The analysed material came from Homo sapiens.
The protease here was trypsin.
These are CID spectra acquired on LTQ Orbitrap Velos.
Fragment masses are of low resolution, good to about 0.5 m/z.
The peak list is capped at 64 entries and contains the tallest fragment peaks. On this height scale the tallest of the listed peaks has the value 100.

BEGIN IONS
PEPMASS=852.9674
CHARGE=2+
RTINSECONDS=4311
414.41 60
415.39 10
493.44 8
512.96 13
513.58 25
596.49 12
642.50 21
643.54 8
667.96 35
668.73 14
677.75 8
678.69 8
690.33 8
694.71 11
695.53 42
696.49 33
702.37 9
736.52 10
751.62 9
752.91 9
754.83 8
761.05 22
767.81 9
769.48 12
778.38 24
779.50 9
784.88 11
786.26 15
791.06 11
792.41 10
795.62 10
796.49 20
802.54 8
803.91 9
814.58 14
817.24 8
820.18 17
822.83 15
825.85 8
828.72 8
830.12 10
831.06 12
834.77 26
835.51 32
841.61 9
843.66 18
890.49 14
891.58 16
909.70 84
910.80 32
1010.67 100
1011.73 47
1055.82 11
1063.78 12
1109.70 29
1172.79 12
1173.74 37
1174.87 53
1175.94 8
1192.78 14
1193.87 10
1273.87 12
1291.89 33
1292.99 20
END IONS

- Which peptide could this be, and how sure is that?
  1) LAEGPQVTGPIEVPAAR - 0.99

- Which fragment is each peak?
  y4 414.41
y4 iso1 415.39
y5 513.58
b6 596.49
y6 642.50
y6 iso1 643.54
y13^2 667.96
b7 695.53
y15^2 761.05
b8 or y16^2 796.49
b9-H2O or y8-NH3 835.51
y9 909.70
y9 iso1 910.80
y10 1010.67
y10 iso1 1011.73
b11 1063.78
y11 1109.70
b12 1192.78
b12 iso1 1193.87
b13-H2O 1273.87
b13 1291.89
b13 iso1 1292.99